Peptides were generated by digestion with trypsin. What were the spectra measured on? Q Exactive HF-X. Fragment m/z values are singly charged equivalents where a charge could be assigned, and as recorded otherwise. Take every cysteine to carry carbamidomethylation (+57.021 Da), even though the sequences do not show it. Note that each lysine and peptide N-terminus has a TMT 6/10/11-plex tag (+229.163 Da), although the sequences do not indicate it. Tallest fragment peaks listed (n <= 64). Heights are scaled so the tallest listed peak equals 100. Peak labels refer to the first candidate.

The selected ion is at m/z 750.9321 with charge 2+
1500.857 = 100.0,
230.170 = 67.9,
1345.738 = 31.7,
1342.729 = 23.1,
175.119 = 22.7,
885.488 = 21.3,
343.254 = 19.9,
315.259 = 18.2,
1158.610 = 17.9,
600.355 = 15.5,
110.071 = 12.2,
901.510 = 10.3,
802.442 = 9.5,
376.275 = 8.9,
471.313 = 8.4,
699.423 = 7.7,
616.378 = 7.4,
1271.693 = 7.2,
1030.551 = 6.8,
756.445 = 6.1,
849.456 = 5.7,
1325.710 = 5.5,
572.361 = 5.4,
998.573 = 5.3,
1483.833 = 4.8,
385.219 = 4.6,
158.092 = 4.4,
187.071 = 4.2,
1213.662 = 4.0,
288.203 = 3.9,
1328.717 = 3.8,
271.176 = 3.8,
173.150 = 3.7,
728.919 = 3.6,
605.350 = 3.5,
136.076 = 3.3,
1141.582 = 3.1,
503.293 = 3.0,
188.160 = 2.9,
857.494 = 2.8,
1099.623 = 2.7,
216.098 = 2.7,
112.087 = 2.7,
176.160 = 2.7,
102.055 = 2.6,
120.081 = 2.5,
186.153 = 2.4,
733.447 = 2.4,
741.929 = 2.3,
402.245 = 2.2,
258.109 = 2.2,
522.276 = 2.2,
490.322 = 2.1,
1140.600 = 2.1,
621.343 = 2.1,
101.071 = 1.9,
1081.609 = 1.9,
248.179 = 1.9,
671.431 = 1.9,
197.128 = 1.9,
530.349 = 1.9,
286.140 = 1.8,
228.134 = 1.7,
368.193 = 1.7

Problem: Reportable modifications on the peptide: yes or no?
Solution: None to report.

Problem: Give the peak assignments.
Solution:
175.119,y1 +R
288.203,y2 +L
402.245,y3 +N
503.293,y4 +T
616.378,y5 +I
802.442,y7 +GE
901.510,y8 +V
1030.551,y9 +E
1158.610,y10 +Q
343.254,b1 +I
471.313,b2 +Q
600.355,b3 +E
699.423,b4 +V
756.445,b5 +G
885.488,b6 +E
998.573,b7 +I
1099.623,b8 +T
1213.662,b9 +N
158.092,y1-NH3
271.176,y2-NH3
385.219,y3-NH3
1140.600,y10-H2O
1141.582,y10-NH3
1081.609,b8-H2O
315.259,a1
572.361,a3
671.431,a4
857.494,a6
741.929,precursor-H2O^2+
1500.857,precursor
286.140,EVG internal
101.071,imm Q
102.055,imm E
112.087,imm R-NH3
230.170,intact tag

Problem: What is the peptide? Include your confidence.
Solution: IQEVGEITNLR
Assignment confidence: very strong, 99%

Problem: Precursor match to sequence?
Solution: We calculate m/z 750.9328, so the error is -0.9 ppm.